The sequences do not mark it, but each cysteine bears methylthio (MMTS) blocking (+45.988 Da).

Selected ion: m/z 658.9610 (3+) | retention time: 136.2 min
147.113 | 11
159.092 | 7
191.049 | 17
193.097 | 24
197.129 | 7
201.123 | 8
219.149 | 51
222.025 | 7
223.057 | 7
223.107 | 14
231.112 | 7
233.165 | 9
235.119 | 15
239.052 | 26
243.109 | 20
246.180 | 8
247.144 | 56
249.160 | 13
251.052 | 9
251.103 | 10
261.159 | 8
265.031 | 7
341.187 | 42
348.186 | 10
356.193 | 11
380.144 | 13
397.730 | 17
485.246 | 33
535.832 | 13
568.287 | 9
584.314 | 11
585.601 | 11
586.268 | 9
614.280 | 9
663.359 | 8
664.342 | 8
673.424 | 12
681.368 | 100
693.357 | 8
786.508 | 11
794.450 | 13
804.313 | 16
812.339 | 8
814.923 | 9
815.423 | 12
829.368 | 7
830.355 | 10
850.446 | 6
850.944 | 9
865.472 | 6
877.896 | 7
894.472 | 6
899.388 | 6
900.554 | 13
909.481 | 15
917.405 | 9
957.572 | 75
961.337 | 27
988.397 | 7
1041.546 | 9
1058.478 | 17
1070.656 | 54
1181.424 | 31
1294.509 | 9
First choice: GYPHLCSICDLPVHSNK
Reliability: 99%
Other possibilities: none
Elemental formula: C84H131N23O24S4
Mass error: -0.4 ppm
Explained intensity: 40%
Bonds covered: 13 of 16
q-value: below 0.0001
Measured neutral mass: 1973.861 Da
Order not fixed by the main ion series: G1-Y2, H4-L5, C6-S7
Ions assigned:
- y1, 147.113
- a2, 193.097
- y2, 261.159
- y6++, 341.187
- y3, 348.186
- y7++, 397.730
- y4, 485.246
- b5, 568.287
- y5, 584.314
- y15+++, 585.601
- y6-H2O, 663.359
- y6-NH3, 664.342
- y6, 681.368
- y7, 794.450
- b7, 804.313
- y14++, 829.368
- y15++, 877.896
- b8-H2O, 899.388
- y8, 909.481
- b8, 917.405
- y9, 1058.478
- b10, 1181.424
- b11, 1294.509

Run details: Taxon: Mus musculus. Sample details: strain: TSGFP trophoblast stem cell line; material: trophoblast stem cells; genotype: Tbl1x-3xFlag overexpression; treatment: PD0325901; dose: 3 µM; extract: anti-FLAG co-immunoprecipitation of nuclear extract, on-bead digest; method: Orbitrap Fusion Lumos. Enzyme used for proteolysis: trypsin. These are HCD spectra.